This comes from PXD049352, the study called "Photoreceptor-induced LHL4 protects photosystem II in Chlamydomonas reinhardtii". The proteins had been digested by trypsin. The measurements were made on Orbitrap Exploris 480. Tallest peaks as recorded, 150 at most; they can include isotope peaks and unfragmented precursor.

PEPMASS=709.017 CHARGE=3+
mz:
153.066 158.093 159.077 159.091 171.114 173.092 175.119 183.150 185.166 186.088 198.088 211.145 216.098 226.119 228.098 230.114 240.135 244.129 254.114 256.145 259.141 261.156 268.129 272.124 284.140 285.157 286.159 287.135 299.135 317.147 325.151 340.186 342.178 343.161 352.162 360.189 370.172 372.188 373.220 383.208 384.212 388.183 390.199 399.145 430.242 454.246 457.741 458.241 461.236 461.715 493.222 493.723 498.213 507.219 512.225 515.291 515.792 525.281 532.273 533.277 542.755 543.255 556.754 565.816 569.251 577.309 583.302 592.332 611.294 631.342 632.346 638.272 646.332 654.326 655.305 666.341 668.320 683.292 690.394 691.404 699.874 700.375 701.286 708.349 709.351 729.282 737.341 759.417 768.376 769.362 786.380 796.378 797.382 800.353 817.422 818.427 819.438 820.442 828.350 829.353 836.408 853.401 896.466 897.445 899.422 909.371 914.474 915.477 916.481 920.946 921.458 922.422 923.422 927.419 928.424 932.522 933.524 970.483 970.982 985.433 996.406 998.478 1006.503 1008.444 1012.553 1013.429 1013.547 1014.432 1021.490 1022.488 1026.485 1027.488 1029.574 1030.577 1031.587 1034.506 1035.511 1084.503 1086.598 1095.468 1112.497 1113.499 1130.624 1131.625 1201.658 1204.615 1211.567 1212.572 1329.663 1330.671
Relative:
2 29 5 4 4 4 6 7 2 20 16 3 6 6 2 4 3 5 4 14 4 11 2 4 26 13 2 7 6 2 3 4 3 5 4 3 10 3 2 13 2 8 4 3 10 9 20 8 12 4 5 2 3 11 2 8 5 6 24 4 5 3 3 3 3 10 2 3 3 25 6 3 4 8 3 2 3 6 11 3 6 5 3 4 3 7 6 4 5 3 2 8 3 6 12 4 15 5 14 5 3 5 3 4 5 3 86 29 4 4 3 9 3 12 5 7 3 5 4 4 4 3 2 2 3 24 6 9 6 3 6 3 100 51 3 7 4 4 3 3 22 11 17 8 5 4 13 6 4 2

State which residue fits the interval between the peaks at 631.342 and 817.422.
Difference 186.080, in line with tryptophan (W) (residue mass 186.079).

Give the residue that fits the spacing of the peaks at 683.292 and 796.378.
The distance between the peaks is 113.086, which fits the residue mass of leucine or isoleucine (L/I), 113.084.

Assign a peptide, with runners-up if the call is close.
NAVC[+57.0215]THLGC[+57.0215]VVPWVAAENK
Estimated confidence: 99%

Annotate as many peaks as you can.
mz,ion
261.156,y(2) +NK
390.199,y(3) +E
461.236,y(4) +A
532.273,y(5) +A
631.342,y(6) +V
817.422,y(7) +W
914.474,y(8) +P
457.741,y(8)(2+)
1013.547,y(9) +V
1329.663,y(12) +GC[+57.0215]V
920.946,y(16)(2+)
970.483,y(17)(2+) +V
186.088,b(2) +NA
285.157,b(3) +V
683.292,b(6) +C[+57.0215]TH
796.378,b(7) +L
853.401,b(8) +G
1013.429,b(9) +C[+57.0215]
507.219,b(9)(2+)
1112.497,b(10) +V
556.754,b(10)(2+)
1211.567,b(11) +V
244.129,y(2)-17
372.188,y(3)-18
896.466,y(8)-18
897.445,y(8)-17
268.129,b(3)-17
996.406,b(9)-17
498.213,b(9)-18(2+)
1095.468,b(10)-17
158.093,a(2)
985.433,a(9)
1084.503,a(10)
171.114,AV internal
254.114,AAE-18 internal
256.145,PW-28 internal
272.124,AAE internal
284.140,PW internal
383.208,VPW internal
399.145,C[+57.0215]TH internal
454.246,PWVA internal
525.281,PWVAA internal
654.326,PWVAAE internal
159.091,immonium W
286.159,b(3) iso1
384.212,VPW internal iso1
458.241,y(8)(2+) iso1
533.277,y(5) iso1
632.346,y(6) iso1
797.382,b(7) iso1
818.427,y(7) iso1
915.477,y(8) iso1
916.481,y(8) iso2
970.982,y(17)(2+) iso1
1014.432,b(9) iso1
1113.499,b(10) iso1
1212.572,b(11) iso1
1330.671,y(12) iso1

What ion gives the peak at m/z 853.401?
Identity of m/z 853.401: b(8) - the first 8 residues (NAVCTHLG), charge 1+.

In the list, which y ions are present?
y2, y3, y4, y5, y6, y7, y8, y9, y12, y16 and y17.